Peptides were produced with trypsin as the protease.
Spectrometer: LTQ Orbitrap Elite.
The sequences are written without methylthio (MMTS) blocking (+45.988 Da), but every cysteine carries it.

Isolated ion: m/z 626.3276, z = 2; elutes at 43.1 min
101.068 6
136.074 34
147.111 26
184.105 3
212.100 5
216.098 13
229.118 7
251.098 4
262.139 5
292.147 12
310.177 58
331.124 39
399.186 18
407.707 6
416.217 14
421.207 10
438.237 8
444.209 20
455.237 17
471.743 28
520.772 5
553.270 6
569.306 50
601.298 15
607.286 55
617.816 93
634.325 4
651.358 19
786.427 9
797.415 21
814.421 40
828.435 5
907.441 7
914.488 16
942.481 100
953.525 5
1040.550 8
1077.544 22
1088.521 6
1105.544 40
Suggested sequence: NPSRPVYQYK [high]
Elemental formula: C57H86N16O16
Calculated mass: 1250.6408 Da
Explained intensity: 76%
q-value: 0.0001
Precursor neutral mass: 1250.641 Da
Order not shown by the fragments: P5-V6
Peak assignments:
101.068 6 ?
136.074 34 Y immonium
147.111 26 y1
184.105 3 a2
212.100 5 b2
216.098 13 ?
229.118 7 ?
251.098 4 ?
262.139 5 ?
292.147 12 ?
310.177 58 y2
331.124 39 ?
399.186 18 ?
407.707 6 b7^2+
416.217 14 ?
421.207 10 y3-NH3
438.237 8 y3
444.209 20 ?
455.237 17 b4
471.743 28 b8^2+
520.772 5 y8^2+
553.270 6 b9^2+
569.306 50 y9^2+
601.298 15 y4
607.286 55 ?
617.816 93 p-NH3^2+
634.325 4 b6-NH3
651.358 19 b6
786.427 9 a7
797.415 21 y6
814.421 40 b7
828.435 5 ?
907.441 7 ?
914.488 16 a8
942.481 100 b8
953.525 5 y7
1040.550 8 y8
1077.544 22 a9
1088.521 6 b9-NH3
1105.544 40 b9